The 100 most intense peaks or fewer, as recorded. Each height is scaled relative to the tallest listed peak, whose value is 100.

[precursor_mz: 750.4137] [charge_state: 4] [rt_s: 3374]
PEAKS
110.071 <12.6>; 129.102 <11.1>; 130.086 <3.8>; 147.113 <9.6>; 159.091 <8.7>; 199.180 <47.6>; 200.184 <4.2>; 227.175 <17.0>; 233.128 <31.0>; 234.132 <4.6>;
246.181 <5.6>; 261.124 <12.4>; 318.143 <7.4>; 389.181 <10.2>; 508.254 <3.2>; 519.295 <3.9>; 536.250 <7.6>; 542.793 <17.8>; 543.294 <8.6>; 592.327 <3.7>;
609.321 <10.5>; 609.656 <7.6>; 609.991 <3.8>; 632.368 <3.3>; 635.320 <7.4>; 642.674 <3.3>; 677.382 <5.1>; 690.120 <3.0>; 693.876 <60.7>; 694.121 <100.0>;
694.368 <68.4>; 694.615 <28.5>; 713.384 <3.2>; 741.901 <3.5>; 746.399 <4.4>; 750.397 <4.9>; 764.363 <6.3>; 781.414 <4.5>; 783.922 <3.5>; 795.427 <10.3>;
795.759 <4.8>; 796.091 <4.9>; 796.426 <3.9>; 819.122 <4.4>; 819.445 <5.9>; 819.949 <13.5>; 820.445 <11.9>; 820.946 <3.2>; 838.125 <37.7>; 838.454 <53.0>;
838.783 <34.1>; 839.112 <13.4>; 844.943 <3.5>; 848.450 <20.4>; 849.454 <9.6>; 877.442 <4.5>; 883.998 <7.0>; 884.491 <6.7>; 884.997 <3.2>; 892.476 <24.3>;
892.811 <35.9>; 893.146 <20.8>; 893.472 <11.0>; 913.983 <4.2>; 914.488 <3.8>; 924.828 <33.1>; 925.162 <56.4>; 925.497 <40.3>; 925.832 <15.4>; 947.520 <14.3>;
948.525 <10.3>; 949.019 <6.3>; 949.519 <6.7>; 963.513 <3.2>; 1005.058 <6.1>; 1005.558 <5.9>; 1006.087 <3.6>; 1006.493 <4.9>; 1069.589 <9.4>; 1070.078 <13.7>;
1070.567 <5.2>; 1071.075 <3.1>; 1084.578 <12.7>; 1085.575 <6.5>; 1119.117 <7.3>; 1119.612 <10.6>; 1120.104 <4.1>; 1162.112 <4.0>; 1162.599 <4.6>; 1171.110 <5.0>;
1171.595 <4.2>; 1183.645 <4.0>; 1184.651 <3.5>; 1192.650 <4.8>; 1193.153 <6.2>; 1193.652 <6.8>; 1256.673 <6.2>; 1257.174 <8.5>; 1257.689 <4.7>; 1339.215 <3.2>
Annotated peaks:
- y1+ +K, 147.113
- y2+ +V, 246.181
- y4+ +SW, 519.295
- y5+ +L, 632.368
- y7+ +SE, 848.450
- y8+ +V, 947.520
- y9+ +H, 1084.578
- y9++, 542.793
- y10+ +V, 1183.645
- y10++, 592.327
- y12++ +GL, 677.382
- y13++ +E, 741.901
- y15++ +GV, 819.949
- y16++ +K, 883.998
- y18++ +LE, 1005.058
- y19++ +E, 1069.589
- y19+++, 713.384
- y20++ +V, 1119.117
- y20+++, 746.399
- y21++ +F, 1192.650
- y21+++, 795.427
- y22+++ +A, 819.122
- y23++ +G, 1256.673
- y23+++, 838.125
- y24+++ +Y, 892.476
- y25+++ +P, 924.828
- y25++++, 693.876
- b2+ +LL, 227.175
- y1-H2O+, 129.102
- y1-NH3+, 130.086
- a2+, 199.180
- int. PY-CO, 233.128
- int. PY, 261.124
- int. PYG, 318.143
- int. PYGA, 389.181
- int. PYGAF, 536.250
- int. PYGAFV, 635.320
- imm. H, 110.071
- imm. W, 159.091
- a2+ isotope, 200.184
- int. PY-CO isotope, 234.132
- y9++ isotope, 543.294
- y25++++ isotope, 694.121
- y25++++ 2nd isotope, 694.368
- y25++++ 3rd isotope, 694.615
- y21+++ isotope, 795.759
- y21+++ 2nd isotope, 796.091
- y21+++ 3rd isotope, 796.426
- y15++ isotope, 820.445
- y15++ 2nd isotope, 820.946
- y23+++ isotope, 838.454
- y23+++ 2nd isotope, 838.783
- y23+++ 3rd isotope, 839.112
- y7+ isotope, 849.454
- y24+++ isotope, 892.811
- y24+++ 2nd isotope, 893.146
- y25+++ isotope, 925.162
- y25+++ 2nd isotope, 925.497
- y25+++ 3rd isotope, 925.832
- y8+ isotope, 948.525
- y18++ isotope, 1005.558
- y9+ isotope, 1085.575
- y20++ isotope, 1119.612
- y10+ isotope, 1184.651
- y21++ isotope, 1193.153
- y21++ 2nd isotope, 1193.652
- y23++ isotope, 1257.174
Candidate: LLPYGAFVELEKGVEGLVHVSELSWVK (very high, 99%)
Modifications: none
Formula: C142H220N32O39
Matched intensity: 87%
Bonds covered: 20 of 26
Protein: 30S ribosomal protein S1 (Amuc_0247, B2UME1)
Protein positions: 281-307
Protein's organism: Akkermansia muciniphila
Observed mass: 2997.626 Da

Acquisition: Sample source (organism): Akkermansia muciniphila ATCC BAA-835. Conditions of this sample: strain: MucT (ATCC BAA-835); material: cells; medium: basal medium; treatment: vehicle control; time: 12 h. Digestion of the proteins employed trypsin. Data were collected with HCD fragmentation on Orbitrap Exploris 480.